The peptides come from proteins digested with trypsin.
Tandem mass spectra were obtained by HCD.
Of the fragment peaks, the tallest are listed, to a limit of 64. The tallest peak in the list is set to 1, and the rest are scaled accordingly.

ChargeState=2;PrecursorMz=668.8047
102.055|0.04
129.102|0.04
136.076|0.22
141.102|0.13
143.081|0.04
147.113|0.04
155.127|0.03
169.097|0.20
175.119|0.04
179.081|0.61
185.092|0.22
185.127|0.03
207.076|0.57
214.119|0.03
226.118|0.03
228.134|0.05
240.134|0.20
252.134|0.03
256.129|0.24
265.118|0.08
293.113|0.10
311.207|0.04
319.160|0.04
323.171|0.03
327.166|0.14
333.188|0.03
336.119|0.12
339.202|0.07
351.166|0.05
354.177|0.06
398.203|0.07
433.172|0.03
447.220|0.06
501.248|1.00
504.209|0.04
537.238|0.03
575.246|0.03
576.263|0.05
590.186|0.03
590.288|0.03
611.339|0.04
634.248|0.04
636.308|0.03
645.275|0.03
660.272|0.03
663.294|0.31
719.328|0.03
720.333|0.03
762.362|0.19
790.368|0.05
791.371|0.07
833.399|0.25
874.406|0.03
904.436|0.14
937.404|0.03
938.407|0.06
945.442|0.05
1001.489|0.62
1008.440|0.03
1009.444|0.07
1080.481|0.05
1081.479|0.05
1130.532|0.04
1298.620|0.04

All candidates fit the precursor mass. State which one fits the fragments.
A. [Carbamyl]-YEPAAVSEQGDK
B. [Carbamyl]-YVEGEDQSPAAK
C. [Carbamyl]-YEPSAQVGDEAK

Pick A, [Carbamyl]-YEPAAVSEQGDK. Per candidate, the matched b and y ions number 16 for A, 3 for B and 8 for C.

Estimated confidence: 99%
Marked peaks: 147.113 -> y1, 319.160 -> y3, 447.220 -> y4, 576.263 -> y5, 663.294 -> y6, 762.362 -> y7, 833.399 -> y8, 904.436 -> y9, 1001.489 -> y10, 501.248 -> y10²⁺, 1130.532 -> y11, 207.076 -> b1, 336.119 -> b2, 433.172 -> b3, 504.209 -> b4, 575.246 -> b5, 129.102 -> y1-H2O, 179.081 -> a1, 141.102 -> internal PA-CO, 143.081 -> internal AA, 169.097 -> internal PA, 240.134 -> internal PAA, 339.202 -> internal PAAV, 102.055 -> Imm-E, 136.076 -> Imm-Y